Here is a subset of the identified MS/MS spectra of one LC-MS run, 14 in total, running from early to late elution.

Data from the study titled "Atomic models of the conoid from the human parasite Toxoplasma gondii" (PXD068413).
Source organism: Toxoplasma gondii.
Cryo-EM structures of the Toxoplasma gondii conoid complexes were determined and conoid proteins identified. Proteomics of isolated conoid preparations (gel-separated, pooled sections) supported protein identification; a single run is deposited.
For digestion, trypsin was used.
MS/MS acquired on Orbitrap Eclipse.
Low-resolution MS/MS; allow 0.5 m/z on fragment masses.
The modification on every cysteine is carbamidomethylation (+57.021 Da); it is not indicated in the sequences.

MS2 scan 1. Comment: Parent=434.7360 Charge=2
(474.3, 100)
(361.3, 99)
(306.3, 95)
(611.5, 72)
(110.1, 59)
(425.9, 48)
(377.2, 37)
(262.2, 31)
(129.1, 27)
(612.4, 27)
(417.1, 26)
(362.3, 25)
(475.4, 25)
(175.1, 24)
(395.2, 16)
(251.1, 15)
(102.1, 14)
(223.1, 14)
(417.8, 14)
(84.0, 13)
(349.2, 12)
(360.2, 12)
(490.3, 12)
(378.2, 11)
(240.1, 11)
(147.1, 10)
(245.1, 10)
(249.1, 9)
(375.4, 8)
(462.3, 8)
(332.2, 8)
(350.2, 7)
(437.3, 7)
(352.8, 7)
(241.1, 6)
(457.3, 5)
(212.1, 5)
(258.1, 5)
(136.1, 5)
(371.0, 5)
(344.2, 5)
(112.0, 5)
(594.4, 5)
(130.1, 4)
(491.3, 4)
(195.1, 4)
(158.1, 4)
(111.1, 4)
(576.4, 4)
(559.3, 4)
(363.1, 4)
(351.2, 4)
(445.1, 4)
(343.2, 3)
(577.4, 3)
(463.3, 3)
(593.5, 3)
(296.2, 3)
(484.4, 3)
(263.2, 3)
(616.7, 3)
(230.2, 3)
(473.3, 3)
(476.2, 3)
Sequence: EQHLVSR
Confidence: 0.99
Also possible: none close
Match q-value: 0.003 | Residues the ladder does not order: E1-Q2
Matched peaks:
- 102.1: a1
- 110.1: immonium H
- 175.1: y1
- 230.2: a2
- 240.1: b2-H2O
- 245.1: y2-NH3
- 258.1: b2
- 262.2: y2
- 306.3: y5^2+
- 361.3: y3
- 362.3: y3 M+1
- 377.2: b3-H2O
- 395.2: b3
- 425.9: precursor-H2O^2+
- 474.3: y4
- 475.4: y4 M+1
- 490.3: b4-H2O
- 593.5: y5-H2O
- 594.4: y5-NH3
- 611.5: y5
- 612.4: y5 M+1

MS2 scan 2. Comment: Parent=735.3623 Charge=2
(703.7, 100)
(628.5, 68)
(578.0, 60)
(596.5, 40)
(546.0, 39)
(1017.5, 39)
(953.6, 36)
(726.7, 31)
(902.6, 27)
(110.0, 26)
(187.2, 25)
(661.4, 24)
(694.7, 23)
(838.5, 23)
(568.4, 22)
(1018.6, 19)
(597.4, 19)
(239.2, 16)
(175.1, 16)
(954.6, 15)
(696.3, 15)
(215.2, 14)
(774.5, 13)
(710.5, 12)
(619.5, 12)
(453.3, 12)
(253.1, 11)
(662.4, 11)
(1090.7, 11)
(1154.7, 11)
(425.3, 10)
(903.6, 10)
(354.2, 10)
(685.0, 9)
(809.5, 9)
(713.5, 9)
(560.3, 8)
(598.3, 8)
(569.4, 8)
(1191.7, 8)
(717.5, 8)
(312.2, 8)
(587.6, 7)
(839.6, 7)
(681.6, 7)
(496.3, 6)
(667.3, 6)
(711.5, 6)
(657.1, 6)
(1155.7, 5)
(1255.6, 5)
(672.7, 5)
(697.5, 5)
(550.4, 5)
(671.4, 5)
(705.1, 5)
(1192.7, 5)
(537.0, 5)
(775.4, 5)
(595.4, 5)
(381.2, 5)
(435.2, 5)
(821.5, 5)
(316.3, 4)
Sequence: TLTHDQITTM[Oxidation]HR
Confidence: 0.99
Also possible: none close
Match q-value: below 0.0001 | Residues the ladder does not order: T9-M10
Matched peaks:
- 110.0: immonium H
- 175.1: y1
- 187.2: a2
- 215.2: b2
- 312.2: y2
- 316.3: b3
- 425.3: a4
- 435.2: b4-H2O
- 453.3: b4
- 550.4: b5-H2O
- 560.3: y4
- 568.4: b5
- 569.4: b5 M+1
- 578.0: y9^2+
- 619.5: y10-H2O^2+
- 628.5: y10^2+
- 661.4: y5
- 662.4: y5 M+1
- 685.0: y11^2+
- 696.3: b6
- 697.5: b6 M+1
- 726.7: precursor-H2O^2+
- 774.5: y6
- 775.4: y6 M+1
- 809.5: b7
- 902.6: y7
- 903.6: y7 M+1
- 1017.5: y8
- 1018.6: y8 M+1
- 1154.7: y9
- 1155.7: y9 M+1
- 1255.6: y10

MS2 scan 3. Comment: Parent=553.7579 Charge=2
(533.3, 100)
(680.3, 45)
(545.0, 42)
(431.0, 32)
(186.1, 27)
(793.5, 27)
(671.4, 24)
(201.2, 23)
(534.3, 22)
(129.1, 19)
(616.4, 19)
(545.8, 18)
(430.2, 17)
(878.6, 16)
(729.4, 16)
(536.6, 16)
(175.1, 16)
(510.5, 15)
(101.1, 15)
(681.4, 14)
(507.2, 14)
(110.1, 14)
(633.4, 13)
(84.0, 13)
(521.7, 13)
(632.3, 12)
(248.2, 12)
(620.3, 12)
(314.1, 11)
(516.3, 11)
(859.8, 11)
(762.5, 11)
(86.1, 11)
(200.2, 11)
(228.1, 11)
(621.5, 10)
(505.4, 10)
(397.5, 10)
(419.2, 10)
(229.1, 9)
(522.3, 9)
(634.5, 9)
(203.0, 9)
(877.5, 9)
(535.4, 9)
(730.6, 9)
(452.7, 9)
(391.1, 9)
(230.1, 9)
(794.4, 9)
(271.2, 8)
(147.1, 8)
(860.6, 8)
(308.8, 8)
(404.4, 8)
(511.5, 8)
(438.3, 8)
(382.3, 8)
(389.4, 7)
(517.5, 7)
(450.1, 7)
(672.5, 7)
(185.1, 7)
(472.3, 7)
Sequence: GAGQIM[Oxidation]PTCR
Confidence: 0.99
Also possible: none close
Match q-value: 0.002 | Residues the ladder does not order: G1-A2, T8-C9
Matched peaks:
- 86.1: immonium L/I
- 101.1: a2
- 129.1: b2
- 175.1: y1
- 186.1: b3
- 314.1: b4
- 533.3: y4
- 534.3: y4 M+1
- 545.0: precursor-H2O^2+
- 671.4: b7
- 672.5: b7 M+1
- 680.3: y5
- 681.4: y5 M+1
- 793.5: y6
- 794.4: y6 M+1

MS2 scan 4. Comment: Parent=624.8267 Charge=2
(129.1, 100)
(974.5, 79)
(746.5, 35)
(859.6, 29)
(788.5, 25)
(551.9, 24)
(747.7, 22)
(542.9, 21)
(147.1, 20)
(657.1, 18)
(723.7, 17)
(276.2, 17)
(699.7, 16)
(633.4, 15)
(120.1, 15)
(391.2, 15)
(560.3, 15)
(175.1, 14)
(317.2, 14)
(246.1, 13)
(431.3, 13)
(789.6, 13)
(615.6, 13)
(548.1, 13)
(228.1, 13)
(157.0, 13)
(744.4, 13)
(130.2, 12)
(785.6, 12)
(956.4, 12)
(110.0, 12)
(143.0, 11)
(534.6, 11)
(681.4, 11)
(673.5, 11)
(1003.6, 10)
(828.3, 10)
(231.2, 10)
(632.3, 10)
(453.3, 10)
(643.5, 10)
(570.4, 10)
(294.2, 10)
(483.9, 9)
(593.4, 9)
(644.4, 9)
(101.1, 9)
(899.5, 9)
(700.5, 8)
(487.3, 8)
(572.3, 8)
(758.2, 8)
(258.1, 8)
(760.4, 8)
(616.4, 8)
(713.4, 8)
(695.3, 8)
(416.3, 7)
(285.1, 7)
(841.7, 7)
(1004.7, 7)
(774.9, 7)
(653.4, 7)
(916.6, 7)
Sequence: SSASQDSVAVAVK
Confidence: 0.99
Also possible: none close
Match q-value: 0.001 | Residues the ladder does not order: S7-V8, A11-V12
Matched peaks:
- 129.1: y1-H2O
- 147.1: y1
- 157.0: b2-H2O
- 175.1: b2
- 228.1: b3-H2O
- 246.1: b3 or y2
- 317.2: y3
- 416.3: y4
- 487.3: y5
- 673.5: y7
- 744.4: b8-H2O
- 788.5: y8
- 789.6: y8 M+1
- 899.5: y9-NH3
- 916.6: y9
- 1003.6: y10
- 1004.7: y10 M+1

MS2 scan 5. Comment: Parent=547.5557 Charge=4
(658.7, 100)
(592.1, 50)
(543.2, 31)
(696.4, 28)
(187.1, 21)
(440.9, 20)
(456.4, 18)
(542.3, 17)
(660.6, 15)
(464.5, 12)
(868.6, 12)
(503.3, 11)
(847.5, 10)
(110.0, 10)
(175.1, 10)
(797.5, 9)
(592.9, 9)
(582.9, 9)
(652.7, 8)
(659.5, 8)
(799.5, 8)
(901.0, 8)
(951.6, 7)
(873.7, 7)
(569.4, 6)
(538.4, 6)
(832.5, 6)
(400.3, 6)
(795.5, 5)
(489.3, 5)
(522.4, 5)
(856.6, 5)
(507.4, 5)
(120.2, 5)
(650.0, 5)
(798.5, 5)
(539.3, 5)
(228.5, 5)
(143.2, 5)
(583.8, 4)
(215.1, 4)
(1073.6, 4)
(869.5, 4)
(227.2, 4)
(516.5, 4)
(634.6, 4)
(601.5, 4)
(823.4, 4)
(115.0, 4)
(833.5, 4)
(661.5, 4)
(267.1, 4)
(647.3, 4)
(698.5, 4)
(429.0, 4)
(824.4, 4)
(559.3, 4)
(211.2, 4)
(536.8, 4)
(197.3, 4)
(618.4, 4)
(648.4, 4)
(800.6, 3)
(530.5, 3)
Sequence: TLARPEEAHVARPAATELVR
Confidence: 0.99
Also possible: none close
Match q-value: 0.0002 | Residues the ladder does not order: T1-L2, P5-E7, A11-R12, P13-T16, L18-V19
Matched peaks:
- 110.0: immonium H
- 175.1: y1
- 187.1: a2
- 197.3: b2-H2O
- 215.1: b2
- 440.9: y12^3+
- 464.5: y13^3+
- 503.3: b9^2+
- 516.5: y4
- 522.4: b5-NH3
- 542.3: y10^2+
- 543.2: precursor-H2O^4+
- 582.9: y16^3+ or y11-H2O^2+
- 592.1: y11^2+
- 658.7: y18^3+
- 660.6: y12^2+
- 797.5: b7
- 798.5: b7 M+1
- 856.6: y8
- 868.6: b8
- 869.5: b8 M+1
- 873.7: y16^2+
- 901.0: b17^2+
- 951.6: y17^2+

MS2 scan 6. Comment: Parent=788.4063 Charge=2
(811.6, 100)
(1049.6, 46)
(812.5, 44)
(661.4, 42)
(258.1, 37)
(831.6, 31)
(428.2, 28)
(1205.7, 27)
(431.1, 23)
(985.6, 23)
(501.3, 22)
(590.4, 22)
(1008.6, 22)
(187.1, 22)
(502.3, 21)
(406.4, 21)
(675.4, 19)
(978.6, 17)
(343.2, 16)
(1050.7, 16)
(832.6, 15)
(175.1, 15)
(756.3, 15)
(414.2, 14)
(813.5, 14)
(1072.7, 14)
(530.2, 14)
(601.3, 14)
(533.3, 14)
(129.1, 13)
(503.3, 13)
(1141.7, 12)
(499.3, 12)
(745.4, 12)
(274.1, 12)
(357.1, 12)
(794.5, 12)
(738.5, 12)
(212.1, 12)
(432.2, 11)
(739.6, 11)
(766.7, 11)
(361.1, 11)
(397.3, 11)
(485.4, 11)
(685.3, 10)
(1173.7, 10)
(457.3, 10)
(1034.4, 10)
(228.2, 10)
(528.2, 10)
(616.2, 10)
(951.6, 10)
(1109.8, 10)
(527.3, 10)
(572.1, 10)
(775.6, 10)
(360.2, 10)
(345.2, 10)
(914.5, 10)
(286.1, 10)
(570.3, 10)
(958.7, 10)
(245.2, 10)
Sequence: AADIGVAM[Oxidation]GIAGTDVAK
Confidence: 0.99
Also possible: none close
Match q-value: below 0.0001 | Residues the ladder does not order: A1-D3, G9-I10, T13-K17
Matched peaks:
- 129.1: y1-H2O
- 258.1: b3
- 343.2: a4
- 428.2: b5
- 499.3: a6
- 527.3: b6
- 533.3: y5
- 570.3: a7
- 590.4: y6
- 661.4: y7
- 745.4: b8
- 831.6: y9
- 832.6: y9 M+1
- 978.6: y10
- 1049.6: y11
- 1050.7: y11 M+1
- 1205.7: y13

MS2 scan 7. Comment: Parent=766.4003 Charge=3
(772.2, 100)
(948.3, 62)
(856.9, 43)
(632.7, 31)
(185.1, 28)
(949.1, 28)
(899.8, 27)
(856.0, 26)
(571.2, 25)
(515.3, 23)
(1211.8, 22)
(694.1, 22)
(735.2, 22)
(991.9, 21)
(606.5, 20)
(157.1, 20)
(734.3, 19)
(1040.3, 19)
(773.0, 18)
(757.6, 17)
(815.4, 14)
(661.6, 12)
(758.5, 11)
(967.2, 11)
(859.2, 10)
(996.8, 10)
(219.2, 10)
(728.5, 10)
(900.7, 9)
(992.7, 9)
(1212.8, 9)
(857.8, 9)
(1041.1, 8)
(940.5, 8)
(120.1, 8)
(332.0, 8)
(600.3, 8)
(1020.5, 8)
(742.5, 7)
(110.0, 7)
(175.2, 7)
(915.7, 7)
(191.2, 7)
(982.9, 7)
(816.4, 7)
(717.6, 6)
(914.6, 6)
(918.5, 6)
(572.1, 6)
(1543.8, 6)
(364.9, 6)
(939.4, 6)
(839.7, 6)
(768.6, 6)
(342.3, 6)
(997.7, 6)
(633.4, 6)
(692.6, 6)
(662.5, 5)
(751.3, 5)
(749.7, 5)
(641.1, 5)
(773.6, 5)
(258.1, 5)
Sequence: FAPSPSPAPPHPSLVSPTHAFR
Confidence: 0.99
Also possible: none close
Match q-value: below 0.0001 | Residues the ladder does not order: P7-A8, P9-H11, P12-L14, P17-F21
Matched peaks:
- 110.0: immonium H
- 120.1: immonium F
- 157.1: y1-H2O
- 175.2: y1
- 191.2: a2
- 219.2: b2
- 364.9: y6^2+
- 515.3: y14^3+
- 571.2: y16^3+
- 600.3: y17^3+
- 606.5: y11^2+
- 632.7: y18^3+
- 661.6: y19^3+
- 692.6: b14^2+
- 694.1: y20^3+
- 717.6: y21^3+
- 728.5: y6
- 772.2: y14^2+
- 815.4: y7
- 816.4: y7 M+1
- 856.0: y16^2+
- 899.8: y17^2+
- 914.6: y8
- 948.3: y18^2+
- 991.9: y19^2+
- 1040.3: y20^2+
- 1211.8: y11
- 1212.8: y11 M+1

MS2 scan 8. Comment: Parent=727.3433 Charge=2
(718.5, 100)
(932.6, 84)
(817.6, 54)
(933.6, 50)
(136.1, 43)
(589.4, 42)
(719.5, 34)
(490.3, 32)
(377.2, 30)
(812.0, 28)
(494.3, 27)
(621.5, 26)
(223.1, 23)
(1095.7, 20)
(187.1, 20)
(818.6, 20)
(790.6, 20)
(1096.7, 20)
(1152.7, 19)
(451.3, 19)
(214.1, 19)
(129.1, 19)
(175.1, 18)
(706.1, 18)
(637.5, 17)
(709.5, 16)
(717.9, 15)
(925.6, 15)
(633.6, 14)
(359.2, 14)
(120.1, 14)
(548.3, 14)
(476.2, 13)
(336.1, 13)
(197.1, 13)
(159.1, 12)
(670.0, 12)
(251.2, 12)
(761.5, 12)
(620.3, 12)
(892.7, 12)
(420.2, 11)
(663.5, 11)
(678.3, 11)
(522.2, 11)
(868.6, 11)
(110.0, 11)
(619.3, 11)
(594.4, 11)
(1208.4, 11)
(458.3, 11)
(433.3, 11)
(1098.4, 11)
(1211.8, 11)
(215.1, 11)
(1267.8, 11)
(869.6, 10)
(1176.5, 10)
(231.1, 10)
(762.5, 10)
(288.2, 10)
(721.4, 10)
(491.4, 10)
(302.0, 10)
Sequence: ADDGYDVEVITTR
Confidence: 0.99
Also possible: none close
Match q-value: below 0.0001 | Residues the ladder does not order: A1-D2, V7-E8
Matched peaks:
- 136.1: immonium Y
- 159.1: a2
- 175.1: y1
- 187.1: b2
- 359.2: b4
- 377.2: y3
- 490.3: y4
- 491.4: y4 M+1
- 494.3: a5
- 522.2: b5
- 589.4: y5
- 619.3: b6-H2O
- 817.6: y7
- 818.6: y7 M+1
- 932.6: y8
- 933.6: y8 M+1
- 1095.7: y9
- 1152.7: y10
- 1267.8: y11

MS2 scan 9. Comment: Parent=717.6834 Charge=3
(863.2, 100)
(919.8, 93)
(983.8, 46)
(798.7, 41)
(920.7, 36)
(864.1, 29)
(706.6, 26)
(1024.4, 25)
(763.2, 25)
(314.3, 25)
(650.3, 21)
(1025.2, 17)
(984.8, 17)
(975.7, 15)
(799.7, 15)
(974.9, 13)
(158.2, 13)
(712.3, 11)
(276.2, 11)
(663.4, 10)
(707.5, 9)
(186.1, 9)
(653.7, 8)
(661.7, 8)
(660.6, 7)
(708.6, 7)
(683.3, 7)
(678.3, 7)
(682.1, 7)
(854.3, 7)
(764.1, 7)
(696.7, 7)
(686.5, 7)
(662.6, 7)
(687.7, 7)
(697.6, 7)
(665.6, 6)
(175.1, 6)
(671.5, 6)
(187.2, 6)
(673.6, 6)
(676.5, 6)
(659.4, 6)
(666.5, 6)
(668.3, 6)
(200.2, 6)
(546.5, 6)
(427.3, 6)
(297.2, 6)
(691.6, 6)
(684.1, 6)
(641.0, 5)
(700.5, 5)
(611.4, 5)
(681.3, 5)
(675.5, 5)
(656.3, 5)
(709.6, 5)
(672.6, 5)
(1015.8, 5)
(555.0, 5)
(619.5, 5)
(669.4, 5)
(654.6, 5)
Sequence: NAQIEALSSEREEFAAETR
Confidence: 0.99
Also possible: none close
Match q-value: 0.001 | Residues the ladder does not order: N1-A2, R11-E17
Matched peaks:
- 158.2: a2 or y1-NH3
- 175.1: y1
- 186.1: b2
- 276.2: y2
- 297.2: b3-NH3
- 314.3: b3
- 427.3: b4
- 555.0: y9^2+
- 619.5: y10^2+
- 706.6: y12^2+
- 763.2: y13^2+
- 798.7: y14^2+
- 863.2: y15^2+
- 919.8: y16^2+
- 983.8: y17^2+

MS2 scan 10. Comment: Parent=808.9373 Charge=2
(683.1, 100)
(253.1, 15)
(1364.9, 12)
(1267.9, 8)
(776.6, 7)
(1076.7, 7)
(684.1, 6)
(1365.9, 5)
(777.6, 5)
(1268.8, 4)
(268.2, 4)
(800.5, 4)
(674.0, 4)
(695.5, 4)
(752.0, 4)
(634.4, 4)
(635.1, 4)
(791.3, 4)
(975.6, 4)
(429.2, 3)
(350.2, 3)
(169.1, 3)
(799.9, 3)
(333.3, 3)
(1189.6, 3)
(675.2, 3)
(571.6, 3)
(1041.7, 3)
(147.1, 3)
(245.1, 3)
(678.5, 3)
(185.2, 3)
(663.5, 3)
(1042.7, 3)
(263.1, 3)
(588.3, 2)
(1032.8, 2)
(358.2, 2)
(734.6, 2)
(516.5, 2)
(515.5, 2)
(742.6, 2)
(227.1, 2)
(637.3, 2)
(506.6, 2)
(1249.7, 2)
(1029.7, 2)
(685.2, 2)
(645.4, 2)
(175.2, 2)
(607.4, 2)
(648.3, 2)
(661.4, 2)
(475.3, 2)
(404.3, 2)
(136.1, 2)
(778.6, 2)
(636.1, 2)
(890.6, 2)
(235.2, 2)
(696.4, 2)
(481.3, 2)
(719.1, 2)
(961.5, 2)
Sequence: DHPPEGPLSVLAASVK
Confidence: 0.99
Also possible: none close
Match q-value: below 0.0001 | Residues the ladder does not order: D1-H2, P4-E5, G6-V10, S14-V15
Matched peaks:
- 147.1: y1
- 235.2: b2-H2O
- 253.1: b2
- 333.3: y3
- 350.2: b3
- 404.3: y4
- 429.2: b4-H2O
- 475.3: y5
- 588.3: y6
- 683.1: y14^2+
- 1029.7: b10
- 1041.7: y11
- 1249.7: y13-H2O
- 1267.9: y13
- 1268.8: y13 M+1
- 1364.9: y14
- 1365.9: y14 M+1

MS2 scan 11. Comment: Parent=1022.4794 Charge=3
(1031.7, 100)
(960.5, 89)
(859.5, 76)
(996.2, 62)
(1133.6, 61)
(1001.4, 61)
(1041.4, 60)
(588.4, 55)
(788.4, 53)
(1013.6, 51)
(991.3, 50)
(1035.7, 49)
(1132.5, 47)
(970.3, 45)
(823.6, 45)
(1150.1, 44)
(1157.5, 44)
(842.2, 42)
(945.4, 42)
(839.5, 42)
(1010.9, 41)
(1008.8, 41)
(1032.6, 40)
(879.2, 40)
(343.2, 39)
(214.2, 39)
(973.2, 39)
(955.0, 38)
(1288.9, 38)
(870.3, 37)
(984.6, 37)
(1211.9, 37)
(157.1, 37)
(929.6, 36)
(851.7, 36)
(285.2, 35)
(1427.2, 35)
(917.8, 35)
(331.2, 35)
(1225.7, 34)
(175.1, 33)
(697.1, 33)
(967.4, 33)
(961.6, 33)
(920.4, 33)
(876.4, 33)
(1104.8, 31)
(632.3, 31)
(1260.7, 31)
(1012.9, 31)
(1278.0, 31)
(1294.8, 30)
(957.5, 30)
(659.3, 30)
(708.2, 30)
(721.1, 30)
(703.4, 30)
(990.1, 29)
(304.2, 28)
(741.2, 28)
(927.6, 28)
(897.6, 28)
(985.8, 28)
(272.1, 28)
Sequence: AAAAEAFPHYQPVM[Oxidation]SAM[Oxidation]QTATAEAGLWGR
Confidence: 0.90
Also possible: none close
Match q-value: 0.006 | Residues the ladder does not order: E5-F7, P8-Q11, P12-M17, G25-G28
Matched peaks:
- 157.1: y1-H2O
- 175.1: y1
- 214.2: b3 or y2-H2O
- 285.2: b4
- 588.4: y5
- 632.3: b7
- 659.3: y6
- 788.4: y7
- 859.5: y8
- 897.6: y17-H2O^2+
- 955.0: y18^2+
- 960.5: y9
- 961.6: y9 M+1
- 967.4: b18^2+
- 1031.7: y10
- 1032.6: y10 M+1
- 1132.5: y11
- 1157.5: b11
- 1260.7: y12

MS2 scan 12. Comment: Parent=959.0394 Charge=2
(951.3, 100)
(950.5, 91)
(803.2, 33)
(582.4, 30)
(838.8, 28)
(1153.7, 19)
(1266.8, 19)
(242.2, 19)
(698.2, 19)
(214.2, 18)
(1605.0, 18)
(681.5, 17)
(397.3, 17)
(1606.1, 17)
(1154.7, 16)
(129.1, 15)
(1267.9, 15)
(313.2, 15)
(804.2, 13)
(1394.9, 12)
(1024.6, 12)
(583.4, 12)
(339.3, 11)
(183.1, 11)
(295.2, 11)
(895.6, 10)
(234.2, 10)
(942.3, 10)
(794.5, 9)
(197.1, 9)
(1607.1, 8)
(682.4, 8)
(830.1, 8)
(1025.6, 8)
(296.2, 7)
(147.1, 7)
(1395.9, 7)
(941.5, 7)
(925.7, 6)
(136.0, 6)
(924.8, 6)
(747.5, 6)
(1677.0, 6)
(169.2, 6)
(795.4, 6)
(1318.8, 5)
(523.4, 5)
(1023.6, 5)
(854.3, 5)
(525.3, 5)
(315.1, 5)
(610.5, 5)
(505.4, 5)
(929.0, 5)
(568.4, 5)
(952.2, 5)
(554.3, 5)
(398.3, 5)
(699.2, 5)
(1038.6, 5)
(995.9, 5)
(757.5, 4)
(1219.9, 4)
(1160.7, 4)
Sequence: QIAPIKLEETIVGQYSK
Confidence: 0.99
Also possible: none close
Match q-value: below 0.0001 | Residues the ladder does not order: Q1-I2, P4-I5
Matched peaks:
- 129.1: y1-H2O
- 136.0: immonium Y
- 147.1: y1
- 214.2: a2
- 234.2: y2
- 242.2: b2
- 295.2: b3-H2O
- 313.2: b3
- 397.3: y3
- 398.3: y3 M+1
- 505.4: b5-H2O
- 523.4: b5
- 525.3: y4
- 568.4: y10-H2O^2+
- 582.4: y5
- 583.4: y5 M+1
- 681.5: y6
- 682.4: y6 M+1
- 698.2: y12^2+
- 747.5: b7-NH3
- 794.5: y7
- 795.4: y7 M+1
- 803.2: y14^2+
- 838.8: y15^2+
- 895.6: y8
- 950.5: precursor-H2O^2+
- 1024.6: y9
- 1025.6: y9 M+1
- 1153.7: y10
- 1154.7: y10 M+1
- 1219.9: b11-NH3
- 1266.8: y11
- 1267.9: y11 M+1
- 1318.8: b12-NH3
- 1394.9: y12
- 1395.9: y12 M+1
- 1605.0: y14
- 1606.1: y14 M+1

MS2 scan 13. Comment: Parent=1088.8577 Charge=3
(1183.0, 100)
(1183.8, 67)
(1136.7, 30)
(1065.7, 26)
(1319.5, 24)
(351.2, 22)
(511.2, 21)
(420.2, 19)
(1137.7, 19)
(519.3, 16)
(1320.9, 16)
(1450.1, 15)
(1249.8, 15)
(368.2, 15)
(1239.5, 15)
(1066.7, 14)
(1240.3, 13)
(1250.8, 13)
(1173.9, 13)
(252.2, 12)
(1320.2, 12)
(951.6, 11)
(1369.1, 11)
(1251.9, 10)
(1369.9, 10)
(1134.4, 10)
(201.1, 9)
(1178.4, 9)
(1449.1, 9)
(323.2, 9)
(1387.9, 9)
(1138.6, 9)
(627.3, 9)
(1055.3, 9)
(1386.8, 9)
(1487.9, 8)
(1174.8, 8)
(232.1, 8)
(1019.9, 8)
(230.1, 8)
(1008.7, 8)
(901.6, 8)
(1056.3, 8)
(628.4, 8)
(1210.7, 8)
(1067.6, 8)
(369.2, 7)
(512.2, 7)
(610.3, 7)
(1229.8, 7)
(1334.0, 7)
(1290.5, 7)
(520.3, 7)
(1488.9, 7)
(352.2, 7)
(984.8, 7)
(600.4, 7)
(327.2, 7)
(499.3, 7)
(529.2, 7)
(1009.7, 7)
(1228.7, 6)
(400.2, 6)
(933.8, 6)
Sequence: EPAACVCLPSAAATYSQTHLAGGPFASGLGFR
Confidence: 0.99
Also possible: none close
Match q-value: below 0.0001 | Residues the ladder does not order: E1-A4, S10-A11, A13-Q17, P24-R32
Matched peaks:
- 351.2: b4-H2O
- 352.2: b4-H2O M+1
- 511.2: b5-H2O
- 512.2: b5-H2O M+1
- 529.2: b5
- 600.4: a6
- 610.3: b6-H2O
- 901.6: b8
- 951.6: y9
- 1019.9: y20^2+
- 1055.3: y21^2+
- 1065.7: y11
- 1066.7: y11 M+1
- 1134.4: y23^2+
- 1136.7: y12
- 1137.7: y12 M+1
- 1173.9: y24-H2O^2+
- 1183.0: y24^2+
- 1239.5: y25^2+
- 1249.8: y13
- 1250.8: y13 M+1
- 1319.5: y26^2+
- 1369.1: y27^2+
- 1386.8: y14
- 1449.1: y28^2+
- 1487.9: y15
- 1488.9: y15 M+1

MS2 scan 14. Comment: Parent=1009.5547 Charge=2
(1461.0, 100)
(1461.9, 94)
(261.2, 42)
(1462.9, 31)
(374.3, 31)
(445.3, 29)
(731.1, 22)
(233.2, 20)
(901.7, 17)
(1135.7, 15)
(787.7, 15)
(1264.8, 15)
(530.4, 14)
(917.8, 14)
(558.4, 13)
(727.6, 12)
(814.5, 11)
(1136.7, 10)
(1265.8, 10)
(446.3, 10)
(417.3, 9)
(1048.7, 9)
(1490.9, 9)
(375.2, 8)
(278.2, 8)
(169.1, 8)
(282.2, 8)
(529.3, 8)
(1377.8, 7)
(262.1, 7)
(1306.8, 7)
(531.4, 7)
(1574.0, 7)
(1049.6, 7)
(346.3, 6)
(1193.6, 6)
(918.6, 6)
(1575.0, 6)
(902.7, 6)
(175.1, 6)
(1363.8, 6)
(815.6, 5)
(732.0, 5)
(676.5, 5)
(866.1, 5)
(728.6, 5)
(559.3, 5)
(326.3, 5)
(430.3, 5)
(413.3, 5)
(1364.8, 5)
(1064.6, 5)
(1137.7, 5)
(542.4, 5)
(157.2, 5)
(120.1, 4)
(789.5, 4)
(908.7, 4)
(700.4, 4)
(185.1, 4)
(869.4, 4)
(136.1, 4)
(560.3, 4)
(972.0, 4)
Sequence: ALPYLPVESFSSPLSAALR
Confidence: 0.99
Also possible: none close
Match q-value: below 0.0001 | Residues the ladder does not order: A1-L2, P13-S15, A16-L18
Matched peaks:
- 120.1: immonium F
- 136.1: immonium Y
- 175.1: y1
- 185.1: b2
- 282.2: b3
- 413.3: y4-NH3
- 417.3: a4
- 430.3: y4
- 445.3: b4
- 446.3: b4 M+1
- 530.4: a5
- 558.4: b5
- 559.3: b5 M+1
- 727.6: y7
- 728.6: y7 M+1
- 731.1: y14^2+
- 787.7: y15^2+
- 814.5: y8
- 815.6: y8 M+1
- 901.7: y9
- 902.7: y9 M+1
- 908.7: y17-H2O^2+
- 917.8: y17^2+
- 1048.7: y10
- 1049.6: y10 M+1
- 1135.7: y11
- 1136.7: y11 M+1
- 1264.8: y12
- 1265.8: y12 M+1
- 1363.8: y13
- 1364.8: y13 M+1
- 1461.0: y14
- 1461.9: y14 M+1
- 1574.0: y15
- 1575.0: y15 M+1